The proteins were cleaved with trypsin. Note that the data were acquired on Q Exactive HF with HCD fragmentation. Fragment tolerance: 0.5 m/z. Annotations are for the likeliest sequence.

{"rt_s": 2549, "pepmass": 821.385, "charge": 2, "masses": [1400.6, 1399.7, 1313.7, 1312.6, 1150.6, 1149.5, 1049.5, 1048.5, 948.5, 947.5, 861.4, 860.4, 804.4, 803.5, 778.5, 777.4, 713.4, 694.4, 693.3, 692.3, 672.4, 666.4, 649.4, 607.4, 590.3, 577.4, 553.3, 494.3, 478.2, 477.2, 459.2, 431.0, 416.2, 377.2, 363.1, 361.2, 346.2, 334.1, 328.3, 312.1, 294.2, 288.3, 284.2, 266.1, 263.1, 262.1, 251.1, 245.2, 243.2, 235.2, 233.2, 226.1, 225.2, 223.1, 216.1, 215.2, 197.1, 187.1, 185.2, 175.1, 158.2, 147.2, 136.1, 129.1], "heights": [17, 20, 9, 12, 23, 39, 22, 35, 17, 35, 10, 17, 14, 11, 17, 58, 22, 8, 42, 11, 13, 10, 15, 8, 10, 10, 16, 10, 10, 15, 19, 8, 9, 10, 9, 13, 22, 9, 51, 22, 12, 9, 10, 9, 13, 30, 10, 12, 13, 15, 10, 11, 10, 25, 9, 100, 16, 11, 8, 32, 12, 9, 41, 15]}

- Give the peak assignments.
  y_1 175.1; y_2 288.3; y_3 416.2; y_4 553.3; y_5 713.4; y_6 860.4; y_7 947.5; y_8 1048.5; y_9 1149.5; y_10 1312.6; y_11 1399.7; b_2 243.2; y_1-NH3 158.2; b_2-H2O 225.2; b_3-H2O 312.1; a_2 215.2; immonium Y 136.1; y_6+i 861.4; y_7+i 948.5; y_8+i 1049.5; y_9+i 1150.6; y_10+i 1313.7; y_11+i 1400.6

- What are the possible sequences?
  EISYTTSFC(+57.02)HQLR
Confidence: very strong, 99%
Other contenders: none

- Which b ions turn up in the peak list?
  b2.

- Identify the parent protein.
  Broad substrate specificity ATP-binding cassette transporter ABCG2 (ABCG2, Q9UNQ0), residues 366 to 378.